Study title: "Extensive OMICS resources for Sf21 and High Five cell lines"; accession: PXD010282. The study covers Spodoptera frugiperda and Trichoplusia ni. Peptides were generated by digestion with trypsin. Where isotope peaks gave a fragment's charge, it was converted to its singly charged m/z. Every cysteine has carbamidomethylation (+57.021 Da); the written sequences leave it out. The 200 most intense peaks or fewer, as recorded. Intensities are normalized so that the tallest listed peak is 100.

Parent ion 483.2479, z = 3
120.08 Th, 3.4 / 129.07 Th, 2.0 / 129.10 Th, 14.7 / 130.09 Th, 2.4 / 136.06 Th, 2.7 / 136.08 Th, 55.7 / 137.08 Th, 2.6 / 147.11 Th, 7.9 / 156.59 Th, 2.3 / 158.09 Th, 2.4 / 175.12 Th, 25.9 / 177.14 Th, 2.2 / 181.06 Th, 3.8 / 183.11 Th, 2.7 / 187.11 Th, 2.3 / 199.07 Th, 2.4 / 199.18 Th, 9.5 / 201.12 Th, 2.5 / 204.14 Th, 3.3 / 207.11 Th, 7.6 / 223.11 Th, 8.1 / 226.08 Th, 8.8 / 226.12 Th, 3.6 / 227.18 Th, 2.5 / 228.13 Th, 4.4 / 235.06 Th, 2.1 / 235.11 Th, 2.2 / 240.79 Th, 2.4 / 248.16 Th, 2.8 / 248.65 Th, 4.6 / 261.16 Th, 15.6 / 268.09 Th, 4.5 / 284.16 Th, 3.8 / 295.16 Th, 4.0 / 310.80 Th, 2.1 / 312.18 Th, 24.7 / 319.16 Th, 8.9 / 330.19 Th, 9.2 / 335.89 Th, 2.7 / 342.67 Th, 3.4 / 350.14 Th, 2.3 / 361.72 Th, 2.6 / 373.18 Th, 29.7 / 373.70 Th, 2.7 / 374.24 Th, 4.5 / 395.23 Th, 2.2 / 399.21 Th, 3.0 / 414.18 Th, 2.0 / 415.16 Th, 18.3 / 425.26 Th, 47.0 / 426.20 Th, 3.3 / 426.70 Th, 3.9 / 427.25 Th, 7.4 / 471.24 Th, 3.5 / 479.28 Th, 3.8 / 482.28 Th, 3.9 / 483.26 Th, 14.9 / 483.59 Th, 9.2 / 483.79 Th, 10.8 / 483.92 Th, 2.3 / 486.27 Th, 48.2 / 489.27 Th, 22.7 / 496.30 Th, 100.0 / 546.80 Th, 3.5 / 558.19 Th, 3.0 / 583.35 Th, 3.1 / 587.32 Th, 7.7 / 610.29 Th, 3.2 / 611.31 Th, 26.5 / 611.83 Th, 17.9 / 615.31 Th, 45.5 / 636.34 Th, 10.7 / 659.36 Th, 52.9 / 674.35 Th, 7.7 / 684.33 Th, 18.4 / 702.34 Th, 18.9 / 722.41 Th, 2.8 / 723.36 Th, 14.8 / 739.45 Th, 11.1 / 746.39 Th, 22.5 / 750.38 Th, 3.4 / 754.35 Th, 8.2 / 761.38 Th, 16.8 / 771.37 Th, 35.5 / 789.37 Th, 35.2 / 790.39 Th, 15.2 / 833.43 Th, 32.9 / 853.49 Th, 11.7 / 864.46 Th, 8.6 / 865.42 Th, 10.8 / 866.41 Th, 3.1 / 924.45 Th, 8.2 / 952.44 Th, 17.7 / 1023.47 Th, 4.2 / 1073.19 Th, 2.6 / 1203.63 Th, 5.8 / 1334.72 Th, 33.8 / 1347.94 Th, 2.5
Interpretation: RSELESSYALHR
Match probability: 0.99
PTMs: none
Chemical formula: C61H98N20O21
Error: +0.2 ppm
Share of listed intensity explained: 60%
Bonds covered: 9 of 11
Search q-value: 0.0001
Protein match: Spectrin alpha chain isoform X1 (LOC113494614, A0A7E5VKL6)
Organism: Trichoplusia ni
Peaks accounted for: 136.08 = imm(Y), 137.08 = imm(Y) M+1, 156.59 = y2++, 158.09 = y1-NH3, 175.12 = y1, 207.11 = internal YA-CO, 235.11 = internal YA, 248.65 = y4++, 312.18 = y2, 330.19 = y5++, 342.67 = b6-H2O++, 373.18 = b3, 373.70 = y6++, 425.26 = y3, 479.28 = y4-NH3, 486.27 = b4, 496.30 = y4, 587.32 = a5, 615.31 = b5, 659.36 = y5, 674.35 = a6, 684.33 = b6-H2O, 702.34 = b6, 746.39 = y6, 761.38 = a7, 771.37 = b7-H2O, 789.37 = b7, 833.43 = y7, 924.45 = a8, 952.44 = b8, 1023.47 = b9